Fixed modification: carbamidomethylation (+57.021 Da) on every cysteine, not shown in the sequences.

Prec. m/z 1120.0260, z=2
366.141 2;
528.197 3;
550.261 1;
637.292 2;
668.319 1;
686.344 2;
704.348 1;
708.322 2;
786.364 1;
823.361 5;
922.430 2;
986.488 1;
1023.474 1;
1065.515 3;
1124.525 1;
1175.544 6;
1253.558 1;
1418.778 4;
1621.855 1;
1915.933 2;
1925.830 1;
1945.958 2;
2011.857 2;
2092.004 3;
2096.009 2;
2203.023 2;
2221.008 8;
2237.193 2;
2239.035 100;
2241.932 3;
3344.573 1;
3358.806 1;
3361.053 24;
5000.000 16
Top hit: ILSGGNEDTVETTVDASSSGGSR
Posterior probability: 90%
Next best: nothing close
PTMs: none
Molecular formula: C88H147N27O41
Monoisotopic mass: 2238.0248 Da
Mass error: +5.7 ppm
Matched intensity: 57%
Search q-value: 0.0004
Identified fragments:
  550.261 y6
  637.292 y7
  708.322 y8
  786.364 b8
  823.361 y9
  922.430 y10
  986.488 b10
  1023.474 y11
  1124.525 y12
  1253.558 y13
  1925.830 y20
  2239.035 precursor

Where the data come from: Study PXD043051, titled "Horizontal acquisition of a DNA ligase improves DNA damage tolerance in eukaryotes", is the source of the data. Sample organism: Adineta vaga. The sample: material: whole animal soluble protein extract. The digestion used trypsin. The mass spectrometer was timsTOF Pro.